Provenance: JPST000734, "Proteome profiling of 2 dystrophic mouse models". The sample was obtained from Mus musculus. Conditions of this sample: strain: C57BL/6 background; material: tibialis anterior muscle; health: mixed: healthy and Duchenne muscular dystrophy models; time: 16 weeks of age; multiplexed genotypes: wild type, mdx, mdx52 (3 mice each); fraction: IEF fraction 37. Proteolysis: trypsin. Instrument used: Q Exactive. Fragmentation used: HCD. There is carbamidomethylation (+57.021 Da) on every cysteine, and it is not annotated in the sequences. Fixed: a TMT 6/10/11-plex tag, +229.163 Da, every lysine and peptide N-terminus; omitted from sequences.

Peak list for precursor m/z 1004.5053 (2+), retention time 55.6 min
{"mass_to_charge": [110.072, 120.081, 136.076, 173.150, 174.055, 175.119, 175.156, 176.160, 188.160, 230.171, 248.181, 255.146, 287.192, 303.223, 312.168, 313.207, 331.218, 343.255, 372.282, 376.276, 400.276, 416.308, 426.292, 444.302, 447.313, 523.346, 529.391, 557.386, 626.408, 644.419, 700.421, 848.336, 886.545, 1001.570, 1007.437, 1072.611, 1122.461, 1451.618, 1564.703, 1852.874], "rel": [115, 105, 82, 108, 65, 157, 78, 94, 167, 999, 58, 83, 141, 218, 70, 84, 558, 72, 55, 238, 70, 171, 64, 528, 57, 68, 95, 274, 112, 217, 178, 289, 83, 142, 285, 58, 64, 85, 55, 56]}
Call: TLLSLEDAAW(+31.99)ASCGPR
Assignment confidence: 85%
Modifications: dioxidation on W10
Theoretical neutral mass: 2006.9934 Da
Mass error: +1.3 ppm
Precursor neutral mass: 2006.996 Da
Fragment ions:
175.119,y1+
230.171,cleaved tag
255.146,y2-NH3+
303.223,a1+
312.168,y3-NH3+
331.218,b1+
416.308,a2+
426.292,b2-H2O+
444.302,b2+
529.391,a3+
557.386,b3+
626.408,b4-H2O+
644.419,b4+
848.336,y7-NH3+
886.545,b6+
1001.570,b7+
1007.437,y9+
1072.611,b8+
1122.461,y10+
1451.618,y13+
1564.703,y14+